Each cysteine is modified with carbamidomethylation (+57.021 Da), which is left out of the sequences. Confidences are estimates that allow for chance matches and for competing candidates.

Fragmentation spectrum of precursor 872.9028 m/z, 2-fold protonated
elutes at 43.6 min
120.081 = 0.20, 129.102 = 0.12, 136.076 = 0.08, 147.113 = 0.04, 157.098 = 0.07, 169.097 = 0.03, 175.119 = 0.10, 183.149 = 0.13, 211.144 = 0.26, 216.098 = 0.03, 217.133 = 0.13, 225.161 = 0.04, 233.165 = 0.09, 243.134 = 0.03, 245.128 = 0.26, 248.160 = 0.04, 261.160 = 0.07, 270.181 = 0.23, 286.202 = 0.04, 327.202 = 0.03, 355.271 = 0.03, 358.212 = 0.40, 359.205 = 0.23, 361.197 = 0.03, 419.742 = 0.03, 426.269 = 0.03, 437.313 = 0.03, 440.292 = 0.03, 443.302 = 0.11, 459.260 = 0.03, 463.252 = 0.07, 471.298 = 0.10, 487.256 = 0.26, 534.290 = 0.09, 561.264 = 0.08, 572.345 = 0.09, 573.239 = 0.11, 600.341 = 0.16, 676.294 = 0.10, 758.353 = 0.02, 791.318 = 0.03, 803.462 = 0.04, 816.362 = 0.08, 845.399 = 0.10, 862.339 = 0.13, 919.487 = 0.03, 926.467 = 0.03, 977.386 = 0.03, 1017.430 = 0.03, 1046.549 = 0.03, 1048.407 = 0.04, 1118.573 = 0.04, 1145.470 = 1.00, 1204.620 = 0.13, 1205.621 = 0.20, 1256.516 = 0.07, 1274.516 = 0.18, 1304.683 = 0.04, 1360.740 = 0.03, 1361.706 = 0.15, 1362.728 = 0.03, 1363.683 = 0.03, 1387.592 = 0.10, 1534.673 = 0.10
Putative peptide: LPFLEPADADDSDSPR
Confidence: 0.99
Modifications: none | Chemical formula: C75H113N19O29 | Explained intensity: 68% | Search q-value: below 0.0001 | Protein match: Bacterial surface antigen (D15) domain-containing protein (MXAN_1188, Q1DD26) | Position in protein: 359-374 | Protein's organism: Myxococcus xanthus | Measured neutral mass: 1743.791 Da | Order not shown by the fragments: D8-A9, S12-D13, S14-P15
Fragment annotation:
120.081 = 0.20 [immonium F], 129.102 = 0.12 [?], 136.076 = 0.08 [?], 147.113 = 0.04 [?], 157.098 = 0.07 [?], 169.097 = 0.03 [internal-PA], 175.119 = 0.10 [y1], 183.149 = 0.13 [a2], 211.144 = 0.26 [b2], 216.098 = 0.03 [?], 217.133 = 0.13 [internal-PF-CO], 225.161 = 0.04 [?], 233.165 = 0.09 [internal-FL-CO], 243.134 = 0.03 [internal-LE], 245.128 = 0.26 [internal-PF], 248.160 = 0.04 [?], 261.160 = 0.07 [internal-FL], 270.181 = 0.23 [?], 286.202 = 0.04 [?], 327.202 = 0.03 [?], 355.271 = 0.03 [?], 358.212 = 0.40 [b3], 359.205 = 0.23 [y3], 361.197 = 0.03 [?], 419.742 = 0.03 [?], 426.269 = 0.03 [?], 437.313 = 0.03 [?], 440.292 = 0.03 [?], 443.302 = 0.11 [a4], 459.260 = 0.03 [?], 463.252 = 0.07 [?], 471.298 = 0.10 [b4], 487.256 = 0.26 [internal-PFLE], 534.290 = 0.09 [?], 561.264 = 0.08 [y5], 572.345 = 0.09 [a5], 573.239 = 0.11 [y11^2], 600.341 = 0.16 [b5], 676.294 = 0.10 [y6], 758.353 = 0.02 [?], 791.318 = 0.03 [y7], 803.462 = 0.04 [?], 816.362 = 0.08 [y15^2], 845.399 = 0.10 [?], 862.339 = 0.13 [?], 919.487 = 0.03 [?], 926.467 = 0.03 [?], 977.386 = 0.03 [y9], 1017.430 = 0.03 [?], 1046.549 = 0.03 [?], 1048.407 = 0.04 [y10], 1118.573 = 0.04 [?], 1145.470 = 1.00 [y11], 1204.620 = 0.13 [?], 1205.621 = 0.20 [?], 1256.516 = 0.07 [y12-H2O], 1274.516 = 0.18 [y12], 1304.683 = 0.04 [?], 1360.740 = 0.03 [?], 1361.706 = 0.15 [?], 1362.728 = 0.03 [?], 1363.683 = 0.03 [?], 1387.592 = 0.10 [y13], 1534.673 = 0.10 [y14]
Probably mixed in: GVLLGVSAQDGLVASQTK, 2+, precursor 871.99. Ions: y1 147.113, b2 157.098, y2 248.160, b3 270.181, y4 463.252, y5 534.290, y8 803.462, y10 1046.549, y12 1204.620

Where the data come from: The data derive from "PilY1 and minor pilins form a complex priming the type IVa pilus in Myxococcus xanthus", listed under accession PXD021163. organism=Myxococcus xanthus DK 1622. Sample details: strain: DK1622 derivative. The digestion used trypsin. Source instrument: Q Exactive.